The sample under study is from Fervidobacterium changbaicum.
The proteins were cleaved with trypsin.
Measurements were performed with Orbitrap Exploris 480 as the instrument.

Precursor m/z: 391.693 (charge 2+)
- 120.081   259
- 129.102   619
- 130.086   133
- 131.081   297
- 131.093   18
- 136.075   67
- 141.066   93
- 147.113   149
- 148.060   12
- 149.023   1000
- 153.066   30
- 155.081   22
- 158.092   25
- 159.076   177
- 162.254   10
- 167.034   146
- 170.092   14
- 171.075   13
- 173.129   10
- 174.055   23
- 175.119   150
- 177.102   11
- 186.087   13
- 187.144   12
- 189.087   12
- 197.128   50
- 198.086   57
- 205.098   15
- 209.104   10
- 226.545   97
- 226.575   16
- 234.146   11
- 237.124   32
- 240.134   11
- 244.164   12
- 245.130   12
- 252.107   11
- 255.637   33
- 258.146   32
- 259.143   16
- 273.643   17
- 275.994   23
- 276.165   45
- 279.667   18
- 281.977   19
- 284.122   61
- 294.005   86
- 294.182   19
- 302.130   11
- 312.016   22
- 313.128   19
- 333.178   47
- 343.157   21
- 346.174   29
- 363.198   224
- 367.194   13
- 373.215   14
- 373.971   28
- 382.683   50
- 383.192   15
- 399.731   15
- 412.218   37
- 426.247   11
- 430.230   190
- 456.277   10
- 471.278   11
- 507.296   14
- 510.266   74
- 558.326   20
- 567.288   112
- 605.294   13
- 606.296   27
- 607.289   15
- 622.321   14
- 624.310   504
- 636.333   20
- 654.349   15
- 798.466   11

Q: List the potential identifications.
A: GTGGFSTR
Est. probability: 99%

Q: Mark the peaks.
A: immonium F at 120.081, a2 at 131.081, b2-H2O at 141.066, y1-NH3 at 158.092, b2 at 159.076, y1 at 175.119, b3-H2O at 198.086, y4++ at 255.637, y2-NH3 at 259.143, y2 at 276.165, y3-NH3 at 346.174, y3 at 363.198, p-H2O++ at 382.683, y4 at 510.266, y5 at 567.288, y6-H2O at 606.296, y6 at 624.310

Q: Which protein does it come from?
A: TrkH family potassium uptake protein (CBS1_07310, A0ABX5QSR2), residues 215 to 222.

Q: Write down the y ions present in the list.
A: y1, y2, y3, y4, y5 and y6.

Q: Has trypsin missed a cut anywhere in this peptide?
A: No missed cleavages.

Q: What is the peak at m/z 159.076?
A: The peak at m/z 159.076 is assigned to b2, which represents the first 2 residues (GT), charge 1+.